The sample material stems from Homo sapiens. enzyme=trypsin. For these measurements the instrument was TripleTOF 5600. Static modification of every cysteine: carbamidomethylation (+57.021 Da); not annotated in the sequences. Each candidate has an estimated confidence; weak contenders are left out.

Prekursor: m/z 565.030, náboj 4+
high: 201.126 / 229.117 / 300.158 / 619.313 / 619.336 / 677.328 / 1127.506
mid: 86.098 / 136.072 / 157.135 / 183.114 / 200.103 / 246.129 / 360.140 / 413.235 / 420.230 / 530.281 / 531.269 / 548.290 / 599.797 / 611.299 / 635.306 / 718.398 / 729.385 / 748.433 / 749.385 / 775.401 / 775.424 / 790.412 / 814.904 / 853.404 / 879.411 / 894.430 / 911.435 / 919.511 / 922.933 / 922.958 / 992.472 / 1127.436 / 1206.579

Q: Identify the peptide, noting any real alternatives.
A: DLALSEGDIHTLGCGVAQCLK (99%)

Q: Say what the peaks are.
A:
- immonium L/I, 86.10
- internal AQ, 200.10
- a2, 201.13
- b2, 229.12
- b3, 300.16
- b4, 413.24
- y3, 420.23
- y4-H2O, 530.28
- y4-NH3, 531.27
- y4, 548.29
- b6-H2O, 611.30
- y5, 619.31
- y6, 718.40
- y7, 775.42
- y15++, 814.90
- y16++, 879.41
- y17++, 922.93
- y9, 992.47
- y11, 1206.58

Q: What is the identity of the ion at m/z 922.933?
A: m/z 922.933 represents y17++, namely the last 17 residues (SEGDIHTLGCGVAQCLK), charge 2+.